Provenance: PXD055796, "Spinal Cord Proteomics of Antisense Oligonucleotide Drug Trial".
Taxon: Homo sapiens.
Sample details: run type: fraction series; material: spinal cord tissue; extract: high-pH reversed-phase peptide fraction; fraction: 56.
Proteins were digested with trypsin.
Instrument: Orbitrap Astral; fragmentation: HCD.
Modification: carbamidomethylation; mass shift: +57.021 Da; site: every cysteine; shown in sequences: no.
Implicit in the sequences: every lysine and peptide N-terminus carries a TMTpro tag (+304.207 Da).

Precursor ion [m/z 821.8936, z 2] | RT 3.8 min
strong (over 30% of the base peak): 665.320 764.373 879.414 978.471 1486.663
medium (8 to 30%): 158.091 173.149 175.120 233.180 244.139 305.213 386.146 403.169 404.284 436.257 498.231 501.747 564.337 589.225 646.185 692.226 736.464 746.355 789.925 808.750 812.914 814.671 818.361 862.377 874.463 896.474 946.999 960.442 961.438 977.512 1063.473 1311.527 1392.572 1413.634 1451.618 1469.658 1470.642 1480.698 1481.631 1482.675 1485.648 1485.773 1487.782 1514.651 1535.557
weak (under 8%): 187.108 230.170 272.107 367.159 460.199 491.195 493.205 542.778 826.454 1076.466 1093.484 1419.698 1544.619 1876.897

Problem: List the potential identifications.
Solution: MNDVDVSGTMNR
Chance of being right: 0.99
Alternative assignments: none

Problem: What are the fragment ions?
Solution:
m/z 175.120: y1
m/z 764.373: y7
m/z 1093.484: y10
m/z 436.257: b1
m/z 665.320: b3
m/z 879.414: b5
m/z 978.471: b6
m/z 158.091: y1-NH3
m/z 403.169: y3-NH3
m/z 746.355: y7-H2O
m/z 960.442: y9-H2O
m/z 961.438: y9-NH3
m/z 1076.466: y10-NH3
m/z 862.377: b5-NH3
m/z 1451.618: b11-NH3
m/z 305.213: cleaved tag